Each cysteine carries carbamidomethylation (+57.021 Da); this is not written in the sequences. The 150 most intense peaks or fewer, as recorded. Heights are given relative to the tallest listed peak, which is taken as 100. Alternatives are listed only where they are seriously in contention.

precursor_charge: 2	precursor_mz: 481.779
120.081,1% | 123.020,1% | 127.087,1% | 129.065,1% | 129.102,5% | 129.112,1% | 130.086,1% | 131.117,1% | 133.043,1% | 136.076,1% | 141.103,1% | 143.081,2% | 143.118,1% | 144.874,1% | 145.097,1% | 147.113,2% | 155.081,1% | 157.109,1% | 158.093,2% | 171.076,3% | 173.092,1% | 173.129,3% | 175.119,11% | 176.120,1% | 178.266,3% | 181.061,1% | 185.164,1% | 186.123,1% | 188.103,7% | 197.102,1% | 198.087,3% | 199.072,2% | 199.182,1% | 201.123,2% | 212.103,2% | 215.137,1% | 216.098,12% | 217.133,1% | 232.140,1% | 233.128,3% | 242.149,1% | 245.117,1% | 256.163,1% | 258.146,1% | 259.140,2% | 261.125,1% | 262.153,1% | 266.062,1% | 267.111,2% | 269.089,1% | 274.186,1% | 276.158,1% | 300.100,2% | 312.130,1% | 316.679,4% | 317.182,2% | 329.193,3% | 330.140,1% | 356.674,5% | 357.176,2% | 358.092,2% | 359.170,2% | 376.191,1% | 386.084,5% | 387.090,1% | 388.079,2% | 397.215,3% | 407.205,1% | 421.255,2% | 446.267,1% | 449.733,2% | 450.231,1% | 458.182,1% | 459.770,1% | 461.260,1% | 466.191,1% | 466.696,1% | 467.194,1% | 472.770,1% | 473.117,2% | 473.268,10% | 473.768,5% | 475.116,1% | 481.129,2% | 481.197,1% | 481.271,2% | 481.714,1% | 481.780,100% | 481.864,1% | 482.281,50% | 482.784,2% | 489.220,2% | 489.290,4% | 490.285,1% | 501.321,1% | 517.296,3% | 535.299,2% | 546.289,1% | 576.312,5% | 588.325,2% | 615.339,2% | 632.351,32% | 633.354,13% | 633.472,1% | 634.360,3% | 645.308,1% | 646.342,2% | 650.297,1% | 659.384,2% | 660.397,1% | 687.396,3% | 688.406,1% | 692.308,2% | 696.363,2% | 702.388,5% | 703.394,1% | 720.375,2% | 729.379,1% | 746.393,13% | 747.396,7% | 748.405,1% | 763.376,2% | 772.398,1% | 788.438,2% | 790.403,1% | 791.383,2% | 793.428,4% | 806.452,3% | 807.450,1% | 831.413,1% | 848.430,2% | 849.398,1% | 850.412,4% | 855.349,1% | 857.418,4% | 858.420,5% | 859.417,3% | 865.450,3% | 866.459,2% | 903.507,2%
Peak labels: none made
Interpretation: no peptide assigned
Observed mass: 961.543 Da
Several fragments fit a peptide of similar m/z: NTNPNFVR (2+), giving y1+ 175.119, b2+ 216.098, y2+ 274.186, b3+ 330.140, y3+ 421.255, y4+ 535.299, y5+ 632.351, y6+ 746.393

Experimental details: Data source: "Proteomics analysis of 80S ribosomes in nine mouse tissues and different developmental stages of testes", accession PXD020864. The sample under study is from Mus musculus. Recorded for this sample: material: testis; time: 4 weeks postnatal; extract: 80S ribosome (monosome) proteins. Peptides were produced with trypsin as the protease. MS2 spectra: HCD, acquired on Orbitrap Fusion Lumos.